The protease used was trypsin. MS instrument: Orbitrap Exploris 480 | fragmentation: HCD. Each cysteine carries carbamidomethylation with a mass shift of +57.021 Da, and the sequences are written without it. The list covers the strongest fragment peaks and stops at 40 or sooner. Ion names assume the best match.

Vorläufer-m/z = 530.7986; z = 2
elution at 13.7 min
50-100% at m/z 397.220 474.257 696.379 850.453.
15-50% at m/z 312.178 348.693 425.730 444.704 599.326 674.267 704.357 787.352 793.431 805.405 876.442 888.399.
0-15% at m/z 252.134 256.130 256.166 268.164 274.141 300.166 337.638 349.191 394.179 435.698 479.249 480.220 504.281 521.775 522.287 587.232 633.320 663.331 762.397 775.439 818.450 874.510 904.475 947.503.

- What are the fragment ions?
  474.257 [y9 2+]; 397.220 [y7 2+]; 850.453 [y8]; 696.379 [y6]; 599.326 [y5]; 348.693 [y6 2+]; 425.730 [y8 2+]; 793.431 [y7]; 947.503 [y9]; 252.134 [internal-PGP]; 522.287 [precursor-NH3 2+]; 268.164 [b3]; 300.166 [y5 2+]

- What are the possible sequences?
  LPGPPPQAQR
Assignment confidence: 0.99

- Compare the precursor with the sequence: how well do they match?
  We calculate m/z 530.7985, so the error is +0.1 ppm.